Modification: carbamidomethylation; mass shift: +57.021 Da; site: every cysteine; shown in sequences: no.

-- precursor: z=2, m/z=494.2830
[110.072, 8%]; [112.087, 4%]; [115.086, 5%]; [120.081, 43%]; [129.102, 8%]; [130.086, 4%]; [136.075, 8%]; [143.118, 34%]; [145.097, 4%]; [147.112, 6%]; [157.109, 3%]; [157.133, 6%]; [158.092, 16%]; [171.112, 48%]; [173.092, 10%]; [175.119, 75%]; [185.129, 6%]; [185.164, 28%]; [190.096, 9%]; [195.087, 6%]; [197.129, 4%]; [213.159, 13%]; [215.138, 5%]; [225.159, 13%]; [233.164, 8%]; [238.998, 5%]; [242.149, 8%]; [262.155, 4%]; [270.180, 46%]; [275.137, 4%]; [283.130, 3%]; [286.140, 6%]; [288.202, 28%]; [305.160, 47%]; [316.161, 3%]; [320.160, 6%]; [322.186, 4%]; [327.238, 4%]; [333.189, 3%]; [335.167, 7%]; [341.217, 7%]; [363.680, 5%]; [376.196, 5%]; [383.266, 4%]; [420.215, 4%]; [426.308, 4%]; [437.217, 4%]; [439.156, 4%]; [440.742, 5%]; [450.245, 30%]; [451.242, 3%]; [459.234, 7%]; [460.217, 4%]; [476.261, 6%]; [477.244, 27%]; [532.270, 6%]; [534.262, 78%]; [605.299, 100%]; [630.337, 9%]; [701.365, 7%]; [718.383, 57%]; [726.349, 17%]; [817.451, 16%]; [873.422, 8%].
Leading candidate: GIVLAGGSGTR [99%]
Formula: C41H74N14O14
Calculated monoisotopic mass: 986.5509 Da
Mass error: +0.6 ppm
Matched intensity: 62%
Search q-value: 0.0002
Residues whose order the peaks leave open: G1-I2, G9-T10
Annotated peaks:
- immonium R-NH3, 112.087
- a2, 143.118
- y1-H2O, 157.109
- internal LA-CO, 157.133
- y1-NH3, 158.092
- b2, 171.112
- y1, 175.119
- internal LA, 185.129
- internal IV-CO, 185.164
- internal IV, 213.159
- internal LAG, 242.149
- b3, 270.180
- y3-NH3, 316.161
- y3, 333.189
- internal VLAG, 341.217
- b4, 383.266
- y4, 420.215
- y5-H2O, 459.234
- y5-NH3, 460.217
- y5, 477.244
- y6, 534.262
- y7, 605.299
- y8, 718.383
- y9, 817.451

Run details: The enzyme used for digestion was trypsin. The measurements used Q Exactive as the mass spectrometer and HCD for fragmentation.